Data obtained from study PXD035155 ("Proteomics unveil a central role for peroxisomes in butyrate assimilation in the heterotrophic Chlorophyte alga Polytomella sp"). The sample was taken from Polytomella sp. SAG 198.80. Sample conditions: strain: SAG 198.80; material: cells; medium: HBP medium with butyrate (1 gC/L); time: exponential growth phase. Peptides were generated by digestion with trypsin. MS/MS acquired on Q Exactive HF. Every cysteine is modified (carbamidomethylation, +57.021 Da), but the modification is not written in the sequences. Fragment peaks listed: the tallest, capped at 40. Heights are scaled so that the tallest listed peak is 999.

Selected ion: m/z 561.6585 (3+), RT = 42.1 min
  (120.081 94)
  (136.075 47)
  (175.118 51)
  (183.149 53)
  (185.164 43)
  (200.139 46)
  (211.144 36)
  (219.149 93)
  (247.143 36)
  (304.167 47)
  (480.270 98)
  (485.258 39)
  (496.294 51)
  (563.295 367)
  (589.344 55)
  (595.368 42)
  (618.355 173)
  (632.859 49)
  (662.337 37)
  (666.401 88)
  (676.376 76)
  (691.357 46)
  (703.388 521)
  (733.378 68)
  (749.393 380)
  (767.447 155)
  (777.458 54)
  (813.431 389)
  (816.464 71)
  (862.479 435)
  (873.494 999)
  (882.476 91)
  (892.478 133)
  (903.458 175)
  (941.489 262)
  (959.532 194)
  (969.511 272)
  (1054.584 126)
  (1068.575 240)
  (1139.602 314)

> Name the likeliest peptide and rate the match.
IVFAIAVSDTHLQLR
Estimated probability: 99%
Other contenders: none

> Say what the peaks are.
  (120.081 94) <imm. F>
  (136.075 47) <?>
  (175.118 51) <y1>
  (183.149 53) <?>
  (185.164 43) <a2>
  (200.139 46) <?>
  (211.144 36) <?>
  (219.149 93) <?>
  (247.143 36) <?>
  (304.167 47) <?>
  (480.270 98) <?>
  (485.258 39) <y8++>
  (496.294 51) <?>
  (563.295 367) <?>
  (589.344 55) <?>
  (595.368 42) <?>
  (618.355 173) <?>
  (632.859 49) <?>
  (662.337 37) <?>
  (666.401 88) <y5>
  (676.376 76) <?>
  (691.357 46) <?>
  (703.388 521) <?>
  (733.378 68) <?>
  (749.393 380) <?>
  (767.447 155) <y6>
  (777.458 54) <?>
  (813.431 389) <?>
  (816.464 71) <?>
  (862.479 435) <?>
  (873.494 999) <?>
  (882.476 91) <y7>
  (892.478 133) <?>
  (903.458 175) <?>
  (941.489 262) <?>
  (959.532 194) <?>
  (969.511 272) <y8>
  (1054.584 126) <?>
  (1068.575 240) <y9>
  (1139.602 314) <y10>

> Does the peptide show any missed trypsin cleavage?
Missed cleavages: none.

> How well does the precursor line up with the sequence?
The m/z calculates to 561.6578, so the error is +1.3 ppm.